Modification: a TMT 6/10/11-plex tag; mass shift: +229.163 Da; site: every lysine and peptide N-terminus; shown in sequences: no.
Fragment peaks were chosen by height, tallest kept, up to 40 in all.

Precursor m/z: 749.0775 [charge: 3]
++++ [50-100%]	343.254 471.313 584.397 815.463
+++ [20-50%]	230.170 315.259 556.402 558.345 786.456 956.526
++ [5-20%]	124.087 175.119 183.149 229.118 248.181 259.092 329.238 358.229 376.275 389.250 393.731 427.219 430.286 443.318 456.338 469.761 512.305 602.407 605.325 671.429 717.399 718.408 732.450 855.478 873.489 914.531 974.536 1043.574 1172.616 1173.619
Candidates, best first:
- VTQLDSTVEEVPLTDITR [0.99]
Formula: C94[13C]4H166N23[15N]O35
Theoretical neutral mass: 2244.2052 Da
Mass error: +2.4 ppm
Share of listed intensity explained: 47%
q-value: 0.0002
Assigned peaks: y1 = 175.12 | tag ion = 230.17 | b1 = 329.24 | y3 = 389.25 | internal PLTD = 427.22 | b2 = 430.29 | b3 = 558.35 | y5 = 605.33 | b4 = 671.43 | y6 = 718.41 | b5 = 786.46 | y7 = 815.46 | b6-H2O = 855.48 | b6 = 873.49 | y8 = 914.53 | b7-H2O = 956.53 | b7 = 974.54 | y9 = 1043.57 | y10 = 1172.62 | y10 13C = 1173.62

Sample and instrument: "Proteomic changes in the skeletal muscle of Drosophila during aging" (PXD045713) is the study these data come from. Sample origin: Drosophila melanogaster. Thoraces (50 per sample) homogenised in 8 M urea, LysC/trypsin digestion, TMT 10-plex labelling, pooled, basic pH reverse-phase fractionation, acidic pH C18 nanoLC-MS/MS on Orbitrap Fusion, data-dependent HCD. The sample: run type: fraction series; strain: w1118; material: thorax (skeletal muscle), male; mixed conditions: age 1 week and 8 weeks; fraction: 8. Proteolysis: trypsin. Fragmentation: HCD; instrument: Orbitrap Fusion.